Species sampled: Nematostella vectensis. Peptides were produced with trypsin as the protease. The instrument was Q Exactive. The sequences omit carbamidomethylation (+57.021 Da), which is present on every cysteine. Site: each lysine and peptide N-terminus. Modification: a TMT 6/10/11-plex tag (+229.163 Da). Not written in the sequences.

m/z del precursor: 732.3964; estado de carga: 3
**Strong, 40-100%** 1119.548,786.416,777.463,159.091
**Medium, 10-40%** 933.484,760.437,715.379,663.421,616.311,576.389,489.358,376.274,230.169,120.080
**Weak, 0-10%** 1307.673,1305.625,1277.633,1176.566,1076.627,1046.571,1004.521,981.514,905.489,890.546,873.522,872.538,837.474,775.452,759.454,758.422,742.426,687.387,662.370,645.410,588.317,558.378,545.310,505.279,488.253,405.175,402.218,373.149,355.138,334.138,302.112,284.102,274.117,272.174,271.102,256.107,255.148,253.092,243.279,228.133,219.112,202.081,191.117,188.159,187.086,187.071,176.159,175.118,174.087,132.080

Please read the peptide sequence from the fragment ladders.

Given a precursor m/z of 732.3964 and a charge of 3+, the neutral mass equals 2194.167 Da.

With water plus a proton (19.018) as the starting point, the y ladder from the C-terminus reads:
y1 376.274: +357.256 = K(+229.16)
y2 489.358: +113.084 = L/I
y3 576.389: +87.031 = S
y4 663.421: +87.032 = S
y5 777.463: +114.042 = N
y6 890.546: +113.083 = L/I
y7 1076.627: +186.081 = W
Delta (MH+ - last y): 1118.55 = a gap that this step does not resolve

The b ions, taken from the N-terminus, build up from a proton (1.007):
b2 488.253: +487.246 = tentatively E + E, after taking off the terminal +229.16
b3 616.311: +128.058 = Q
b4 715.379: +99.068 = V
b5 786.416: +71.037 = A
b6 933.484: +147.068 = F
b7 1004.521: +71.037 = A
b8 1119.548: +115.027 = D
b9 1305.625: +186.077 = W

These steps get as far as [487.246 Da]QVAFADWLNSSLK, leaving the gaps open. Mass does not tell L from I, so L stands for either.

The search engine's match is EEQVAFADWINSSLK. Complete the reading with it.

Gap 487.246 -> [TMT6plex]-EE (487.248)
The whole peptide comes to 2194.168 Da, against 2194.167 measured.

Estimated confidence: 0.99
Interpreted peaks:
m/z 120.080: immonium F
m/z 159.091: immonium W
m/z 174.087: NS-CO internal
m/z 187.071: AD internal
m/z 191.117: AF-CO internal
m/z 202.081: NS internal
m/z 219.112: AF internal
m/z 228.133: QV internal
m/z 230.169: whole tag
m/z 274.117: DW-CO internal
m/z 302.112: DW internal
m/z 334.138: FAD internal
m/z 373.149: ADW internal
m/z 376.274: y1+
m/z 405.175: AFAD internal
m/z 488.253: b2+
m/z 489.358: y2+
m/z 558.378: y3-H2O+
m/z 576.389: y3+
m/z 588.317: a3+
m/z 616.311: b3+
m/z 645.410: y4-H2O+
m/z 663.421: y4+
m/z 687.387: a4+
m/z 715.379: b4+
m/z 758.422: a5+
m/z 759.454: y5-H2O+
m/z 760.437: y5-NH3+
m/z 777.463: y5+
m/z 786.416: b5+
m/z 872.538: y6-H2O+
m/z 873.522: y6-NH3+
m/z 890.546: y6+
m/z 905.489: a6+
m/z 933.484: b6+
m/z 1004.521: b7+
m/z 1076.627: y7+
m/z 1119.548: b8+
m/z 1277.633: a9+
m/z 1305.625: b9+